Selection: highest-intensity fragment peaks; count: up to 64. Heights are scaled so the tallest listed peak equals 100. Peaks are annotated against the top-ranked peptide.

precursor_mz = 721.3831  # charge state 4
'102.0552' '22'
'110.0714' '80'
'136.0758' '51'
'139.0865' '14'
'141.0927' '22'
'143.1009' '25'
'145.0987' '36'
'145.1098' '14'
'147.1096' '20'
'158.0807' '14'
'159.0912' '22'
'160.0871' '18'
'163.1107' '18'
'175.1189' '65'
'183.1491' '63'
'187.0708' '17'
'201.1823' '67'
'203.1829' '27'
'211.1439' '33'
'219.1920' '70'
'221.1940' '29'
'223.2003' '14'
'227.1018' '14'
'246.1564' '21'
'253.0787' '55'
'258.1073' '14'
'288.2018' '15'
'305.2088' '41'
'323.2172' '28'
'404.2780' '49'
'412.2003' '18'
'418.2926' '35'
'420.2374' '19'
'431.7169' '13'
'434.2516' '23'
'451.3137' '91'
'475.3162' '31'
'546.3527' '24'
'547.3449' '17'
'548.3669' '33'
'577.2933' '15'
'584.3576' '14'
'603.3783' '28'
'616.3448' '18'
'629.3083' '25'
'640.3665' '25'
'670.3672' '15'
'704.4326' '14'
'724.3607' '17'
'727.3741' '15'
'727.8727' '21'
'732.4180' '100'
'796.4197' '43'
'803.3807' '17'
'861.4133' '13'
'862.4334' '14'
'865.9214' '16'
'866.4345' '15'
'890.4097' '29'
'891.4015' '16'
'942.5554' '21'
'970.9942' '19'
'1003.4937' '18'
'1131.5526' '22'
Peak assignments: y1+ +R 175.1189; y2+ +A 246.1564; y7+ 803.3807; y8+ +S 890.4097; y9+ +L 1003.4937; y10+ +Q 1131.5526; y15++ 865.9214; y17++ +PL 970.9942; b1+ +[iTRAQ8plex]-V 404.2780; b2+ +A 475.3162; b3+ +A 546.3527; b4+ +G 603.3783; b5+ +E 732.4180; b7+ +PL 942.5554; AGE internal 258.1073; immonium E 102.0552; immonium H 110.0714
Ranking:
- [iTRAQ8plex]-VAAGEPLPLTQEQIQLSGHSFEAR: 0.99
Chemical formula: C120[13C]7H204N35[15N]O40 | Cleavages seen: 13 of 23 | Source protein: Methylcrotonoyl-CoA carboxylase (C7M84_019617, A0A423SE92) | Taxon: Penaeus vannamei | Measured neutral mass: 2881.503 Da | Order not shown by the fragments: P6-L7, P8-L9, T10-I14, G18-E22

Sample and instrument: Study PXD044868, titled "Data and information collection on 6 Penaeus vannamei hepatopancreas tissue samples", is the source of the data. The sample originates from Penaeus vannamei. Sample conditions: material: hepatopancreas; treatment: white spot syndrome virus infection; time: 12 h post infection. enzyme=trypsin. Acquisition instrument: Q Exactive HF.